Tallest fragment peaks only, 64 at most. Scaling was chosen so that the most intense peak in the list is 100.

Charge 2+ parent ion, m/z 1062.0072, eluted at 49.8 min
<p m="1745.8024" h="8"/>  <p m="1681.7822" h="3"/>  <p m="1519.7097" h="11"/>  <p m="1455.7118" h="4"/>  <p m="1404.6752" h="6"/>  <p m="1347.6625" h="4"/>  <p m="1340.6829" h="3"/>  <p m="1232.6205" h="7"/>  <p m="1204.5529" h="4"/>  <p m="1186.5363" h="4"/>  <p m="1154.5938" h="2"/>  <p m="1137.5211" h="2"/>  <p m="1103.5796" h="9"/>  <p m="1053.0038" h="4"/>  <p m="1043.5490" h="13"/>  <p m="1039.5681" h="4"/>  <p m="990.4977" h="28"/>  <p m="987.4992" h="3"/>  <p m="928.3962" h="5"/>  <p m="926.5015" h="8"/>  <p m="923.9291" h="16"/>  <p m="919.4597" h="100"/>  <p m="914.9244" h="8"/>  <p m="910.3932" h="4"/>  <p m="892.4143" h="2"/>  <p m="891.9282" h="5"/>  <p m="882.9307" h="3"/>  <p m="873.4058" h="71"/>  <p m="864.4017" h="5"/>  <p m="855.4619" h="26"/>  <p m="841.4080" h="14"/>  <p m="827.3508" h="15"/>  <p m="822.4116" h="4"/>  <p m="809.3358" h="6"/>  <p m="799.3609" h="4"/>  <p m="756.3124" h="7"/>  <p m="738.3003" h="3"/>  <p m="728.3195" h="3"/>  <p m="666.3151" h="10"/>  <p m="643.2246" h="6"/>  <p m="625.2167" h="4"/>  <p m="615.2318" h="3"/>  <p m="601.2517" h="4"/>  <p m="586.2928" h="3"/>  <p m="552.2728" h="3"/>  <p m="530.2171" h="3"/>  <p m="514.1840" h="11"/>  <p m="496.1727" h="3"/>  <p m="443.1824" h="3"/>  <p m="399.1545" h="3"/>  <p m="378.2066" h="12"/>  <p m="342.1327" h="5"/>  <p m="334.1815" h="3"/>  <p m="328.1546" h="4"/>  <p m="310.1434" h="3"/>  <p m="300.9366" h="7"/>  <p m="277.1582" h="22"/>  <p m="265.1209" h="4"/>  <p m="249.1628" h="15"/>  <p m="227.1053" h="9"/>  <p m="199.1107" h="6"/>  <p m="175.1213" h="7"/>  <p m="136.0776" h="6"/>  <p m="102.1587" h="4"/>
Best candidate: IYTPEN[Deamidated]GDELAPGVNM[Oxidation]MVR
Match confidence: possible, 50%
Competing matches: IYTPEN[Deamidated]GDELAPGVNMM[Oxidation]VR [possible, 50%]
The fragments leave the site open.
Observed mass: 2122.000 Da
Fragment matches, taking the likeliest candidate: 136.08: imm. Y, 175.12: y1, 199.11: TP internal, 227.11: PE internal, 249.16: a2, 265.12: YT internal, 277.16: b2, 310.14: TPE-H2O internal, 328.15: TPE internal, 342.13: PEN[Deamidated] internal, 378.21: b3, 399.15: PEN[Deamidated]G internal, 443.18: TPEN[Deamidated] internal, 514.18: PEN[Deamidated]GD internal, 552.27: y4, 586.29: b5-H2O, 643.22: PEN[Deamidated]GDE internal, 666.32: y5, 822.41: y7, 841.41: y16-CH4SO^2, 855.46: y8-CH4SO, 864.40: y16-H2O^2, 873.41: y16^2, 891.93: y17-CH4SO^2, 914.92: y17-H2O^2, 919.46: y8, 923.93: y17^2, 926.50: y9-CH4SO, 990.50: y9, 1053.00: precursor-H2O^2, 1103.58: y10, 1186.54: b11-H2O, 1204.55: b11, 1232.62: y11, 1340.68: y13-CH4SO, 1347.66: y12, 1404.68: y13, 1455.71: y14-CH4SO, 1519.71: y14, 1745.80: y16

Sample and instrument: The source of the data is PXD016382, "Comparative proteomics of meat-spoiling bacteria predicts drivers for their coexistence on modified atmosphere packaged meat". Conditions of this sample: material: bacterial cells; medium: meat simulation medium; time: exponential growth phase. Protein digestion was performed with trypsin. The instrument was Q Exactive HF-X, and the fragmentation method was HCD.